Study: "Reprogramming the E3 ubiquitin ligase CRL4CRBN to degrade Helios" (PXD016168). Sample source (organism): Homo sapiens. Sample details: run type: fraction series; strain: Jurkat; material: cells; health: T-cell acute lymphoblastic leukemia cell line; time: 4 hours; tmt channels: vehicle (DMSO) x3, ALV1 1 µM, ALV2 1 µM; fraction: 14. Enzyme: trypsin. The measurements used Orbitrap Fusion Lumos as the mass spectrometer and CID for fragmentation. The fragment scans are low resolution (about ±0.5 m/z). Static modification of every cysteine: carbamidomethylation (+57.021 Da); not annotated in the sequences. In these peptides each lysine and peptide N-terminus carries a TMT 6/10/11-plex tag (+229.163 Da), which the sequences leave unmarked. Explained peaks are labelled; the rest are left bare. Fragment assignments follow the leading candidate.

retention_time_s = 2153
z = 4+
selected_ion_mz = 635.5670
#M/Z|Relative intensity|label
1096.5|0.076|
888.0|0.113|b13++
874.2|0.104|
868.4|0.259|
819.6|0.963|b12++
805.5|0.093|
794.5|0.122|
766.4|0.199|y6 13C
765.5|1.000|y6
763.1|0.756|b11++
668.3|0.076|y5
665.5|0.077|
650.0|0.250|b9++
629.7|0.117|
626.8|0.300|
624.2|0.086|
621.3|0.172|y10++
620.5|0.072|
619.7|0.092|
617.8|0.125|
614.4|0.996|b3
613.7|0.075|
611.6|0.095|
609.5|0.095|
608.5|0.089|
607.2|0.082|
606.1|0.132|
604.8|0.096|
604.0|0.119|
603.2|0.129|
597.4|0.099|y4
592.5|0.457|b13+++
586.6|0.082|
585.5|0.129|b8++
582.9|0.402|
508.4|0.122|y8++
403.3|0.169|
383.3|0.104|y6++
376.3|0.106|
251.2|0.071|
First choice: NNRPHASYEPELHPAVCYR
How sure: very likely, 90%
Formula: C108[13C]4H168N33[15N]O32S | Calculated monoisotopic mass: 2538.2389 Da | Protein match: TATA box-binding protein-like 1 (TBPL1, P62380) | Protein positions: 123-141 | Observed mass: 2538.239 Da | Residues whose order the peaks leave open: N1-R3, P4-Y8, P10-E11, V16-R19